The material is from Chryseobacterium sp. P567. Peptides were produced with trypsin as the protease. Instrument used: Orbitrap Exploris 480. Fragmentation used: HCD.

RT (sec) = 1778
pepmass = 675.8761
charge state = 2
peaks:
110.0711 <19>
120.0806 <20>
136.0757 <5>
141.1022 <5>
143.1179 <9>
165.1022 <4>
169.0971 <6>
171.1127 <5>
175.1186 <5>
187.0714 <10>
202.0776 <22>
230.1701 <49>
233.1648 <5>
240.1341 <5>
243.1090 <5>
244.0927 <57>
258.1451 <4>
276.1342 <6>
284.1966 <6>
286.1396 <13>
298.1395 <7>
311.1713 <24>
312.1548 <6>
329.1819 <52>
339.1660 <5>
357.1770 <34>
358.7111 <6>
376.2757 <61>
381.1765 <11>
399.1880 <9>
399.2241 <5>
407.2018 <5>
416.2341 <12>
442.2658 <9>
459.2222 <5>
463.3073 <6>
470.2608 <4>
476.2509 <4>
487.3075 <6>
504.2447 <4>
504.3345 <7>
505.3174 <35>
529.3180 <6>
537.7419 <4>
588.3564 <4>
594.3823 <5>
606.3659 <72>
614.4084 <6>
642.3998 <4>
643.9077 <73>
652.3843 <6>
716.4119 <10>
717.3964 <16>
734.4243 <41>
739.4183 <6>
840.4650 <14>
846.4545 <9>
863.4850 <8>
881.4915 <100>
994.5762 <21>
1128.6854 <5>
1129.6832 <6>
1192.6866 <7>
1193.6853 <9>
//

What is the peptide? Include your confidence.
{"ADGLIFQTEK(tmt)": "high"}

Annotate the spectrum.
{"881.4915": "y5", "606.3659": "y3", "376.2757": "y1", "244.0927": "b3", "329.1819": "a4", "230.1701": "tag ion", "734.4243": "y4", "505.3174": "y2", "357.1770": "b4", "994.5762": "y6", "120.0806": "Imm-F", "717.3964": "y4-NH3", "286.1396": "int(DGL)", "716.4119": "y4-H2O", "187.0714": "b2", "143.1179": "int(GL-CO)", "442.2658": "a5", "863.4850": "y5-H2O", "276.1342": "int(FQ)", "487.3075": "y2-H2O", "284.1966": "int(GLI)", "339.1660": "b4-H2O", "171.1127": "int(GL)", "399.2241": "int(DGLI)", "470.2608": "b5", "588.3564": "y3-H2O"}

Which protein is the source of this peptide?
Chaperone protein DnaK (dnaK, A0A0N0ZVN3, Chryseobacterium indologenes), residues 533 to 542; it is shared, with other genes numbering 1.

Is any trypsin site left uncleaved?
Zero missed sites.